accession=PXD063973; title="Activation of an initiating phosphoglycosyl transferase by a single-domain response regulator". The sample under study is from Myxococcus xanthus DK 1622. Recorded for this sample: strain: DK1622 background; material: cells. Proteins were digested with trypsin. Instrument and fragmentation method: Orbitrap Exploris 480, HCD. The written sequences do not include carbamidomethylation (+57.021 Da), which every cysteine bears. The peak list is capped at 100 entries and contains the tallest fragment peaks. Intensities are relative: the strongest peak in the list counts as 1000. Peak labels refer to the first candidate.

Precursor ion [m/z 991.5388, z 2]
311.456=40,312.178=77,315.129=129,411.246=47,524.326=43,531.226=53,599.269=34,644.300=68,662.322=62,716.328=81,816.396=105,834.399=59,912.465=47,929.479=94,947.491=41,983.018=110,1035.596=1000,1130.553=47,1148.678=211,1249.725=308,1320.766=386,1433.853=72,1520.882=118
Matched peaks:
y2 312.178
y3 411.246
y4 524.326
y9 1035.596
y10 1148.678
y11 1249.725
y12 1320.766
y13 1433.853
y14 1520.882
b3 315.129
b6 662.322
b8 834.399
b9 947.491
b5-H2O 531.226
b6-H2O 644.300
b7-NH3 716.328
b8-H2O 816.396
b9-H2O 929.479
precursor-NH3++ 983.018
Putative peptide: AENFSLATLPETLALVHR, 99%
Precursor mass error: -0.1 ppm
Explained intensity: 95%
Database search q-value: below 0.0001
Protein: Peptidase, U32 family (MXAN_5839, Q1D047)
Organism: Myxococcus xanthus
Observed mass: 1981.063 Da
Residues whose order the peaks leave open: A1-N3, P10-A14, H17-R18